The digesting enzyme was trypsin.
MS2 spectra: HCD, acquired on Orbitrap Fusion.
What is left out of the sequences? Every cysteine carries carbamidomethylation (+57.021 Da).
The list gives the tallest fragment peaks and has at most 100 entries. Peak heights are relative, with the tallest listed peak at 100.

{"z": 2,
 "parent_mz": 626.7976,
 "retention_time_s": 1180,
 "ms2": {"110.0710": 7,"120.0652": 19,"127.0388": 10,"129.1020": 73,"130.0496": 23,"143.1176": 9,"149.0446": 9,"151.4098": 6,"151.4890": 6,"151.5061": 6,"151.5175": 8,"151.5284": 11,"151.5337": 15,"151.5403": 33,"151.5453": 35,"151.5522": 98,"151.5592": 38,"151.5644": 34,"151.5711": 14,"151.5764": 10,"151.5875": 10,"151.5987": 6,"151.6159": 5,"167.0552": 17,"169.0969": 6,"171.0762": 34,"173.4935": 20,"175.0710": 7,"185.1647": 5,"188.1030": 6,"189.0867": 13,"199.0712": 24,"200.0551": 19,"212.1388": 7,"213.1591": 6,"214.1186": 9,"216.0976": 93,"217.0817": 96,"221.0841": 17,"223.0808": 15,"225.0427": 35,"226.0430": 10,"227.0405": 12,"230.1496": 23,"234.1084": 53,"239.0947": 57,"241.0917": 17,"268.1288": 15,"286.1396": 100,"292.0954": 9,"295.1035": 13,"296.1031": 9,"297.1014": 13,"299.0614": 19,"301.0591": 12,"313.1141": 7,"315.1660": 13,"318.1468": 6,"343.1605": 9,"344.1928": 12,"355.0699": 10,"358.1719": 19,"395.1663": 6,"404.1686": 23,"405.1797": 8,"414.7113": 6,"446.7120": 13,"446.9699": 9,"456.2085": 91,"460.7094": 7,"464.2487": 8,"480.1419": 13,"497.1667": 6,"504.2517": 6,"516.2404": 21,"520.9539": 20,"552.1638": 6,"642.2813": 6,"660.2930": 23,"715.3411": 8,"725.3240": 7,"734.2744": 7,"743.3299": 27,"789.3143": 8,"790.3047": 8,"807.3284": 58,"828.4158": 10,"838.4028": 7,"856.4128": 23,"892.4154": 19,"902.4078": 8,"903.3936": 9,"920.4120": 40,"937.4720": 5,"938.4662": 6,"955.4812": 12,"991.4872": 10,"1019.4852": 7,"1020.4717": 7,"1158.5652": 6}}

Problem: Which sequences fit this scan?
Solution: TKNGDSGM(ox)LVNT, 0.99

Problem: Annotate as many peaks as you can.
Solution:
217.0817	y2-NH3
216.0976	y2-H2O
807.3284	b8
234.1084	y2
920.4120	b9
743.3299	b8-CH4SO
660.2930	b7
230.1496	b2
404.1686	b8^2
856.4128	b9-CH4SO
516.2404	b5
120.0652	y1
892.4154	a9
315.1660	y3-H2O
344.1928	b3
955.4812	b10-CH4SO
991.4872	a10
903.3936	b9-NH3
292.0954	int. SGM(ox)
789.3143	b8-H2O
405.1797	int. SGM(ox)L
790.3047	b8-NH3
902.4078	b9-H2O
1019.4852	b10
212.1388	b2-H2O
460.7094	b9^2
395.1663	b8-H2O^2
318.1468	int. GM(ox)L
642.2813	b7-H2O